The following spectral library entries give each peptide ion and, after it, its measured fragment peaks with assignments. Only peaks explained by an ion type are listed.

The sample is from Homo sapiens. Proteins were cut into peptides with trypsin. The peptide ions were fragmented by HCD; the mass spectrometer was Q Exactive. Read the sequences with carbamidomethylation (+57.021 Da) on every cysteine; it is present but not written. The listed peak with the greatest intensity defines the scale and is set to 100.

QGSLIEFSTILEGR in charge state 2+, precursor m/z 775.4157
* 120.081 13 [imm(F)]
* 158.092 5 [a2]
* 168.077 11 [b2-H2O]
* 169.061 6 [b2-NH3]
* 175.118 11 [y1]
* 186.087 24 [b2]
* 201.123 6 [SL internal]
* 232.140 30 [y2]
* 240.134 8 [GSL-H2O internal]
* 243.133 8 [IE internal]
* 255.108 26 [b3-H2O]
* 256.092 8 [b3-NH3]
* 258.145 7 [GSL internal]
* 273.119 24 [b3]
* 358.207 7 [a4]
* 361.182 9 [y3]
* 368.192 22 [b4-H2O]
* 369.174 21 [b4-NH3]
* 386.202 9 [b4]
* 474.266 16 [y4]
* 482.263 8 [b5-NH3]
* 587.352 7 [y5]
* 688.397 12 [y6]
* 766.405 9 [precursor-H2O++]
* 922.497 56 [y8]
* 1033.534 13 [y9-H2O]
* 1051.540 100 [y9]
* 1164.621 45 [y10]
* 1277.718 8 [y11]
* 1278.722 9 [y11 13C]
* 1364.730 10 [y12]
P(correct): 0.99

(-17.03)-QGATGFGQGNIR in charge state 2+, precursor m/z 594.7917
* 84.045 7 [a1]
* 86.097 31 [imm(L/I)]
* 101.071 5 [imm(Q)]
* 120.081 40 [imm(F)]
* 145.097 10 [AT-CO internal]
* 155.081 8 [AT-H2O internal]
* 158.092 4 [y1-NH3]
* 159.076 5 [TG internal]
* 169.060 4 [b2]
* 173.091 6 [AT internal]
* 175.119 29 [y1]
* 177.102 14 [GF-CO internal]
* 205.097 7 [GF internal]
* 212.103 12 [a3]
* 230.113 5 [GAT internal]
* 240.098 8 [b3]
* 288.202 10 [y2]
* 313.151 6 [a4]
* 323.134 52 [b4-H2O]
* 341.145 12 [b4]
* 380.156 56 [b5-H2O]
* 398.166 20 [b5]
* 402.243 4 [y3]
* 459.266 39 [y4]
* 587.325 19 [y5]
* 627.319 15 [y6-NH3]
* 644.346 100 [y6]
* 791.413 30 [y7]
* 848.436 41 [y8]
P(correct): 0.99

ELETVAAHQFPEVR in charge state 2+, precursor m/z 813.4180
* 173.129 10 [TV-CO internal]
* 175.119 32 [y1]
* 201.123 10 [TV internal]
* 213.087 24 [ET-H2O internal]
* 215.139 60 [a2]
* 225.123 25 [b2-H2O]
* 231.098 13 [ET internal]
* 242.150 8 [VAA internal]
* 243.133 39 [b2]
* 266.124 8 [HQ internal]
* 274.187 67 [y2]
* 326.171 13 [PEV internal]
* 354.165 13 [b3-H2O]
* 372.176 16 [b3]
* 408.201 8 [AAHQ internal]
* 455.214 34 [b4-H2O]
* 456.739 10 [y7++]
* 473.224 14 [b4]
* 483.255 8 [y4-NH3]
* 500.283 50 [y4]
* 554.282 12 [b5-H2O]
* 625.320 9 [b6-H2O]
* 647.350 39 [y5]
* 758.389 10 [y6-NH3]
* 775.409 44 [y6]
* 912.468 63 [y7]
* 979.484 8 [b9]
* 983.504 64 [y8]
* 1054.542 100 [y9]
* 1153.610 26 [y10]
* 1254.655 24 [y11]
* 1383.705 13 [y12]
P(correct): 0.99

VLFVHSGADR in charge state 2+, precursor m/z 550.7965
* 86.097 100 [imm(L/I)]
* 110.072 50 [imm(H)]
* 120.081 83 [imm(F)]
* 175.119 47 [y1]
* 185.165 53 [a2]
* 213.159 53 [b2]
* 233.165 10 [LF-CO internal]
* 261.160 10 [LF internal]
* 312.646 12 [y6-H2O++]
* 321.651 29 [y6++]
* 360.226 15 [b3]
* 418.203 15 [y4]
* 505.235 47 [y5]
* 642.293 44 [y6]
* 741.364 25 [y7]
* 888.431 28 [y8]
P(correct): 0.99

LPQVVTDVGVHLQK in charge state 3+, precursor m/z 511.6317
* 110.071 79 [imm(H)]
* 129.102 100 [y1-H2O]
* 130.086 47 [y1-NH3]
* 147.112 66 [y1]
* 183.148 35 [a2]
* 211.143 26 [b2]
* 258.142 25 [y2-NH3]
* 263.160 22 [y4++]
* 275.169 19 [y2]
* 294.154 35 [GVH internal]
* 325.185 60 [PQV internal]
* 388.254 23 [y3]
* 390.738 24 [y7++]
* 407.236 23 [GVHL internal]
* 424.253 26 [PQVV internal]
* 438.272 21 [b4]
* 525.315 49 [y4]
* 640.325 32 [PQVVTD internal]
* 681.402 81 [y6]
* 780.470 25 [y7]
* 895.493 28 [y8]
* 996.542 40 [y9]
* 1095.611 18 [y10]
P(correct): 0.99